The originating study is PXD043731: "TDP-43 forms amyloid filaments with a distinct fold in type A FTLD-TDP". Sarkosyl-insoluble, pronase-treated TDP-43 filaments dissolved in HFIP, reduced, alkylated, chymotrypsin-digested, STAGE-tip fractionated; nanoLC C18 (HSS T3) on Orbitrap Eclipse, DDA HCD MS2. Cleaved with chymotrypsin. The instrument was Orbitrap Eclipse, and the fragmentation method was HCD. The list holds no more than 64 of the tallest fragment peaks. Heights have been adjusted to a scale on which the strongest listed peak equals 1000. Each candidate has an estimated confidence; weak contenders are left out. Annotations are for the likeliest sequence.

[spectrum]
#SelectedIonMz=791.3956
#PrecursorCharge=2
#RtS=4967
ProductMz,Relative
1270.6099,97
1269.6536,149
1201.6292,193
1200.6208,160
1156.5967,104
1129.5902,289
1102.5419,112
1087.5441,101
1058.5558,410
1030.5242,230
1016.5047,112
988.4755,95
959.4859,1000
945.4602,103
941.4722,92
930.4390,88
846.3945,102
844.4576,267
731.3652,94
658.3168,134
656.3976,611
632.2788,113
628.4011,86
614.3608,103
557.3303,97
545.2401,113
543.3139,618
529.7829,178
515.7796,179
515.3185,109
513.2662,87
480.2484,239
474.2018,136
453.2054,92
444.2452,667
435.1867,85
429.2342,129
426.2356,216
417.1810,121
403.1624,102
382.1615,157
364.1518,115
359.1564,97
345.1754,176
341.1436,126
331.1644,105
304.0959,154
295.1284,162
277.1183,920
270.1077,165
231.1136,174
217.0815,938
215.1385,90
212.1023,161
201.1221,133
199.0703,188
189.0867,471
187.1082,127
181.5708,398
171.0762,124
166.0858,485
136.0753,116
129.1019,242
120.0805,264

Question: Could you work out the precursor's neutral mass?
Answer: A neutral mass of 1580.777 Da follows from (m/z − 1.00728) × 2.

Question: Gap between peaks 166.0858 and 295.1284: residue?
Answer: Subtraction gives 129.0426, which matches the residue mass of glutamate (E) (129.0426).

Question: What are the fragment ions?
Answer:
* 166.09 = y1
* 295.13 = y2
* 382.16 = y3
* 217.08 = b2
* 345.18 = b3
* 444.25 = b4
* 543.31 = b5
* 656.40 = b6
* 844.46 = b8
* 959.49 = b9
* 480.25 = b9(2+)
* 1058.56 = b10
* 529.78 = b10(2+)
* 1129.59 = b11
* 1200.62 = b12
* 277.12 = y2-H2O
* 364.15 = y3-H2O
* 435.19 = y4-H2O
* 199.07 = b2-H2O
* 426.24 = b4-H2O
* 941.47 = b9-H2O
* 1269.65 = b13-H2O
* 189.09 = a2
* 515.32 = a5
* 628.40 = a6
* 304.10 = int. GMD
* 359.16 = int. AASE
* 403.16 = int. GMDV
* 417.18 = int. IGMD
* 120.08 = F immonium
* 1201.63 = b12 iso1

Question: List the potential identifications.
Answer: TDKVVIGMDVAASEF (0.99)

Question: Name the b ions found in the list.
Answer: b2, b3, b4, b5, b6, b8, b9, b10, b11 and b12.

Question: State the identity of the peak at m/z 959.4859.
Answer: mz=959.4859; ion=b9; description=the first 9 residues (TDKVVIGMD), charge 1+

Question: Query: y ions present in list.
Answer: y1, y2 and y3.

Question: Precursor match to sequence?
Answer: The error is +0.7 ppm, given a calculated m/z of 791.3951.